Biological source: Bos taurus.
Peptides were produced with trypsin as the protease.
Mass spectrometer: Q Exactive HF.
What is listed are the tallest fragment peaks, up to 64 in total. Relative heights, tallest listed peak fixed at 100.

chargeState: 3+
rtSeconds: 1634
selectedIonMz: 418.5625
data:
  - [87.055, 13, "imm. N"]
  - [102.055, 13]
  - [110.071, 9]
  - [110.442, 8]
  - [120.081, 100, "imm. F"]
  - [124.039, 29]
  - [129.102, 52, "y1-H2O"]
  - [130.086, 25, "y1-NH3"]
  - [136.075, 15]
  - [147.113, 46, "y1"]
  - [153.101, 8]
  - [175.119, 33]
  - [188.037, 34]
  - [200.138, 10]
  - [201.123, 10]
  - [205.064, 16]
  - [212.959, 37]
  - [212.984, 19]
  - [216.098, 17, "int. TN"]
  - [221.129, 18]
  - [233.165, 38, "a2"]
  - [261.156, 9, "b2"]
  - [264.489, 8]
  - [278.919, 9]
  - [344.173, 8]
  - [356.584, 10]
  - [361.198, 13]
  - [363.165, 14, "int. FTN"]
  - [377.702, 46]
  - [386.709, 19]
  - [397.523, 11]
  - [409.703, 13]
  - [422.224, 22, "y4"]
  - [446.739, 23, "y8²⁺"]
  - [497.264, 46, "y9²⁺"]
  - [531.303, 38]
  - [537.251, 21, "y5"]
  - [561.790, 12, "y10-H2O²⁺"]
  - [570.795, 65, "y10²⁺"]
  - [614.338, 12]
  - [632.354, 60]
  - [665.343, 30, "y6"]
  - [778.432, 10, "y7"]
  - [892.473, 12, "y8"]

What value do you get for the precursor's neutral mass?
M = (m/z − 1.00728) × 3 = 1252.666 Da.

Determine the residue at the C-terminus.
That is lysine (K).

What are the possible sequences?
LFTNIKDTSSK
Match probability: 0.99

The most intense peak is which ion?
mz=120.081; ion=imm. F; description=the immonium ion of phenylalanine

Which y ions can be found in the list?
y1, y4, y5, y6, y7, y8, y9 and y10.

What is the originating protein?
Cyclin-G-associated kinase (GAK, F1MIB2), residues 374 to 384.

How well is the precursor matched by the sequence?
The calculated m/z comes out at 418.5627, for an error of -0.5 ppm.